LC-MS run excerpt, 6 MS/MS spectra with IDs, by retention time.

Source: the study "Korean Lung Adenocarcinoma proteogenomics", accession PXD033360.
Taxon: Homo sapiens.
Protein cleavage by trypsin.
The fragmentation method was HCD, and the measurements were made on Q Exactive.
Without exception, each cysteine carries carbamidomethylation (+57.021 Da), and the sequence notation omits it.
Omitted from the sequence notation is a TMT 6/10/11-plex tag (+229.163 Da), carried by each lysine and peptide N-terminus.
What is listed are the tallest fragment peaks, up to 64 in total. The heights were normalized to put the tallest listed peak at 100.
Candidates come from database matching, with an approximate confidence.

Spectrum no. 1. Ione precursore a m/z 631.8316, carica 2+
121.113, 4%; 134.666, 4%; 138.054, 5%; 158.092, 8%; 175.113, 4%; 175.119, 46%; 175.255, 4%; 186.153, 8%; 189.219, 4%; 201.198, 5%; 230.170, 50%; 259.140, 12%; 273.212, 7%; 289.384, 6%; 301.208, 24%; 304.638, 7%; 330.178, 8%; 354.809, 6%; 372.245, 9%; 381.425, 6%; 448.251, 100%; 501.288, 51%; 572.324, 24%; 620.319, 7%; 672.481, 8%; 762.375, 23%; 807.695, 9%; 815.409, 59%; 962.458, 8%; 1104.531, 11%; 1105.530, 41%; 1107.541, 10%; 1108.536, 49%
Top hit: AAEAQDTATR
Estimated confidence: 99%
Error: +1.7 ppm
From protein: Laminin subunit alpha-5 (LAMA5, O15230)
Organism: Homo sapiens
Termini: one end was not made by the enzyme
Marked peaks: 448.251 [y4+] | 815.409 [b6+] | 501.288 [b3+] | 230.170 [whole tag] | 175.119 [y1+] | 301.208 [b1+] | 572.324 [b4+] | 762.375 [y7+] | 259.140 [y2-NH3+] | 372.245 [b2+] | 962.458 [y9+] | 158.092 [y1-NH3+] | 330.178 [y3-NH3+] | 273.212 [a1+]

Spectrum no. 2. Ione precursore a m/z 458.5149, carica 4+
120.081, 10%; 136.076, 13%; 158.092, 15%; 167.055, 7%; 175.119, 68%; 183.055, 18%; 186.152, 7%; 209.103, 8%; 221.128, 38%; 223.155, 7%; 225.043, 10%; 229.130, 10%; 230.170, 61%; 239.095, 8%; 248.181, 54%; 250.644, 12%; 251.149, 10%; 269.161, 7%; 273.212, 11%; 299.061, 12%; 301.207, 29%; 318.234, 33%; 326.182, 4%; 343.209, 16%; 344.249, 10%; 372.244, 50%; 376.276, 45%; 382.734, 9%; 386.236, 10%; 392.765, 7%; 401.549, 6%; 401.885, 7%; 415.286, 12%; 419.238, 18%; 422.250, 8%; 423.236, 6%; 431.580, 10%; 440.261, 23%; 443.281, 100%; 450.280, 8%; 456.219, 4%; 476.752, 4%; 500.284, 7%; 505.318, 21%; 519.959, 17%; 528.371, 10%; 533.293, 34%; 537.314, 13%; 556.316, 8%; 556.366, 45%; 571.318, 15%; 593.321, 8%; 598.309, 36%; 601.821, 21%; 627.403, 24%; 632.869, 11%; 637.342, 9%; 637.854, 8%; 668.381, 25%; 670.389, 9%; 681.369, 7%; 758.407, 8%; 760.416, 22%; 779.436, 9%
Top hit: AAALAHLDRGSPPPAR picked at isotope +2
Estimated confidence: 99%
Marked peaks: 443.281 [b3+] | 175.119 [y1+] | 230.170 [whole tag] | 372.244 [b2+] | 556.366 [b4+] | 533.293 [y10++] | 301.207 [b1+] | 627.403 [b5+] | 440.261 [y4+] | 601.821 [y11++] | 419.238 [y8++] | 343.209 [y3+] | 158.092 [y1-NH3+] | 537.314 [y5+] | 415.286 [a3+] | 273.212 [a1+] | 528.371 [a4+] | 344.249 [a2+] | 431.580 [b11+++] | 229.130 [y2-NH3+] | 251.149 [int. HL] | 637.342 [y12++] | 382.734 [b6++] | 422.250 [y4-H2O+] | 209.103 [int. AH] | 681.369 [y7+] | 401.885 [y11+++ M+1] | 223.155 [int. HL-CO] | 269.161 [y5++] | 401.549 [y11+++] | 423.236 [y4-NH3+] | 476.752 [y9++] | 326.182 [y3-NH3+]

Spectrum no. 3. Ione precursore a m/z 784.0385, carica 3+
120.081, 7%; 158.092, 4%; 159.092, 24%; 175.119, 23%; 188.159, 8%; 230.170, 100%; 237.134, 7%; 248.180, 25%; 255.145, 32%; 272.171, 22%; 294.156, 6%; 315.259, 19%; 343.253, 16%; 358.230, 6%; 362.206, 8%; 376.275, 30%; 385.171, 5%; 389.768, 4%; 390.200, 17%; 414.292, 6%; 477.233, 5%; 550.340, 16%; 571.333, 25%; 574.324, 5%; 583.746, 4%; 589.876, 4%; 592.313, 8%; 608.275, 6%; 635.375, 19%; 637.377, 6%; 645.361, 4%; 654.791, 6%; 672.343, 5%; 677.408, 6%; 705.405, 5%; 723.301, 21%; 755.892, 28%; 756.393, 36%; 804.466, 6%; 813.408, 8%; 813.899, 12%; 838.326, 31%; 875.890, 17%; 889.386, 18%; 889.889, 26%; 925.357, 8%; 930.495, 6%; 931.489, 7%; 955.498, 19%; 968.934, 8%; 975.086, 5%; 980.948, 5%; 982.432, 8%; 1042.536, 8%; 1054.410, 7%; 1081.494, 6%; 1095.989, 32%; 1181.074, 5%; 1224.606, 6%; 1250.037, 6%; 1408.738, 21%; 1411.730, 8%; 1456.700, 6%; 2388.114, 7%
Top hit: CSMDDSAGPRSPTGEWLPR picked at isotope +2
Estimated confidence: 99%
From protein: Pulmonary surfactant-associated protein B (SFTPB, P07988)
Organism: Homo sapiens
Marked peaks: 230.170 [whole tag] | 756.393 [y14++ M+1] | 255.145 [y2-NH3+] | 838.326 [b5+] | 755.892 [y14++] | 889.889 [b15++ M+1] | 571.333 [y4+] | 159.092 [imm(W)] | 175.119 [y1+] | 272.171 [y2+] | 723.301 [b4+] | 955.498 [y8+] | 889.386 [b15++] | 390.200 [b1+] | 925.357 [b6+] | 982.432 [b16++] | 362.206 [a1+] | 813.408 [y15++] | 1042.536 [y9+] | 608.275 [b3+] | 385.171 [int. PTGE] | 477.233 [b2+] | 158.092 [y1-NH3+]

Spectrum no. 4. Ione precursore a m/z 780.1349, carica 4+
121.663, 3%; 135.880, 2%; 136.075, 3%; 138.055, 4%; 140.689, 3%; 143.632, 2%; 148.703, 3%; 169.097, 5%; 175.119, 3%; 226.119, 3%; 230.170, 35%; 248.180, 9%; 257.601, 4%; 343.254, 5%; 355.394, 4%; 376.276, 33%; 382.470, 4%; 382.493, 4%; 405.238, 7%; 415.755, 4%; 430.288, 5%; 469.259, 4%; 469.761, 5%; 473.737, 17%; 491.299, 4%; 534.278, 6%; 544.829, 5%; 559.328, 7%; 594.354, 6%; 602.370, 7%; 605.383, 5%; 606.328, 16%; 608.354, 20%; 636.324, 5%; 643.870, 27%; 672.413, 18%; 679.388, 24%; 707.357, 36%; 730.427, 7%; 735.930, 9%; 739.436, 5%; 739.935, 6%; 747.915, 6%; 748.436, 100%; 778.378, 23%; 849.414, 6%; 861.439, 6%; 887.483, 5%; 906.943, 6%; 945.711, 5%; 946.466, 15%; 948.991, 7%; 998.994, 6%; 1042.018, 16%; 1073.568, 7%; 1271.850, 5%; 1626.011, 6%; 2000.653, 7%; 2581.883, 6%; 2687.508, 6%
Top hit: ISTAQVEDTGRYTCLASSPAGDDDK picked at isotope +2
Estimated confidence: 99%
From protein: Hemicentin-1 (HMCN1, Q96RW7)
Organism: Homo sapiens
Marked peaks: 230.170 [whole tag] | 376.276 [y1+] | 778.378 [y5+] | 473.737 [y7++] | 606.328 [y3+] | 1042.018 [b17++] | 946.466 [y7+] | 1073.568 [b8+] | 730.427 [b5+] | 602.370 [b4+] | 849.414 [y6+] | 343.254 [b1+] | 430.288 [b2+] | 491.299 [y2+] | 226.119 [int. PAG] | 136.075 [imm(Y)]

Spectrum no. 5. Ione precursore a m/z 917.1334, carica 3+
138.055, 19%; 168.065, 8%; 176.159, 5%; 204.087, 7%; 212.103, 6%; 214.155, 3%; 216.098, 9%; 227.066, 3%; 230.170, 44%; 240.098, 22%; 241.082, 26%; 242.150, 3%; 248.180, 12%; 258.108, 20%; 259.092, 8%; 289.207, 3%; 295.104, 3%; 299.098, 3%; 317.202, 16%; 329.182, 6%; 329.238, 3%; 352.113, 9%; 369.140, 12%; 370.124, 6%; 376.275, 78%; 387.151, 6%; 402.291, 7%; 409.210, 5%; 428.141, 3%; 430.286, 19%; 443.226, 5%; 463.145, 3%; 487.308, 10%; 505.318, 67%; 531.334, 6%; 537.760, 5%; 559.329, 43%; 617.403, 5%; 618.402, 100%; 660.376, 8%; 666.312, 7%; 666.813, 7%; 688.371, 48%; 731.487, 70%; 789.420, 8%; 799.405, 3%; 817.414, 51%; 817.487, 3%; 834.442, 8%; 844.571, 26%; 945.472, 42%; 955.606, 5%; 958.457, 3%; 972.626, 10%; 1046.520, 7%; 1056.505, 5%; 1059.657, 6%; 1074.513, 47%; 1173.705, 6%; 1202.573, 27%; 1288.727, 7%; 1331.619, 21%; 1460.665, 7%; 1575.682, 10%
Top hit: SIEEEQEQEEDGGSQLILEK picked at isotope +1
Estimated confidence: 99%
From protein: Matrix-remodeling-associated protein 5 (MXRA5, Q9NR99)
Organism: Homo sapiens
Marked peaks: 618.402 [y3+] | 376.275 [y1+] | 731.487 [y4+] | 505.318 [y2+] | 817.414 [b5+] | 688.371 [b4+] | 1074.513 [b7+] | 230.170 [whole tag] | 559.329 [b3+] | 945.472 [b6+] | 1202.573 [b8+] | 844.571 [y5+] | 241.082 [int. EE-H2O] | 240.098 [int. EQ-H2O] | 1331.619 [b9+] | 258.108 [int. EQ] | 430.286 [b2+] | 317.202 [b1+] | 369.140 [int. EEQ-H2O] | 1575.682 [b11+] | 972.626 [y6+] | 487.308 [y2-H2O+] | 216.098 [int. SQ] | 259.092 [int. EE] | 660.376 [a4+] | 789.420 [a5+] | 1460.665 [b10+] | 1046.520 [a7+] | 1288.727 [y10+] | 402.291 [a2+] | 531.334 [a3+] | 1173.705 [y9+] | 1059.657 [y7+] | 329.182 [int. SQL] | 387.151 [int. EEQ] | 955.606 [y6-NH3+] | 1056.505 [b7-H2O+] | 214.155 [int. QL-CO] | 242.150 [int. QL] | 289.207 [a1+] | 799.405 [b5-H2O+]

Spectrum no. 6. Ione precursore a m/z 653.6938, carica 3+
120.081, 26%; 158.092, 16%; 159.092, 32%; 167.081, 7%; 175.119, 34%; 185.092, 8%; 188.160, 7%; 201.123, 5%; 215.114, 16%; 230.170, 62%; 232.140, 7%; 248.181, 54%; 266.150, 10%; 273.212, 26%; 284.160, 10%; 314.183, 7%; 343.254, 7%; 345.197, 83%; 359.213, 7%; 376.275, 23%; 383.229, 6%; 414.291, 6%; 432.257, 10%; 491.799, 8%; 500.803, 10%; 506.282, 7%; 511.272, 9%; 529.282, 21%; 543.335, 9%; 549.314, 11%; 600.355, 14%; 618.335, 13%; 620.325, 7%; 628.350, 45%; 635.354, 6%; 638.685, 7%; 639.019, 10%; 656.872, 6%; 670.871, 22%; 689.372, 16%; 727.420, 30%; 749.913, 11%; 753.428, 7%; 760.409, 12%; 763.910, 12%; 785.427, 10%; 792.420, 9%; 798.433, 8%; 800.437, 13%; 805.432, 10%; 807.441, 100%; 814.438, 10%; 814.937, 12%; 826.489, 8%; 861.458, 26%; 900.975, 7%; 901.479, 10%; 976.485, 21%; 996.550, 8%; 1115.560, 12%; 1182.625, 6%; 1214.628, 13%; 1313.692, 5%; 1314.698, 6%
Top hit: DPSVVVRDTAAWTVGR picked at isotope +1
Estimated confidence: 99%
From protein: Importin subunit beta-1 (KPNB1, Q14974)
Organism: Homo sapiens
Marked peaks: 807.441 [y15++] | 345.197 [b1+] | 230.170 [whole tag] | 628.350 [b4+] | 175.119 [y1+] | 159.092 [imm(W)] | 727.420 [b5+] | 861.458 [y8+] | 670.871 [b11++] | 529.282 [b3+] | 976.485 [y9+] | 158.092 [y1-NH3+] | 689.372 [y6+] | 215.114 [y2-NH3+] | 600.355 [a4+] | 618.335 [y5+] | 1214.628 [y11-NH3+] | 814.937 [b13++ M+1] | 760.409 [y7+] | 1115.560 [y10-NH3+] | 763.910 [b12++] | 749.913 [y14-H2O++] | 549.314 [b8++] | 284.160 [int. PSV] | 814.438 [b13++] | 805.432 [b13-H2O++] | 266.150 [int. PSV-H2O] | 432.257 [y4+] | 511.272 [b3-H2O+] | 185.092 [int. PS] | 798.433 [y15-H2O++] | 826.489 [b6+] | 491.799 [b7++] | 167.081 [int. PS-H2O] | 506.282 [y14+++] | 232.140 [y2+] | 314.183 [y3-NH3+] | 383.229 [int. PSVV] | 635.354 [b10++] | 1314.698 [y12-NH3+ M+1] | 1313.692 [y12-NH3+] | 201.123 [int. TV]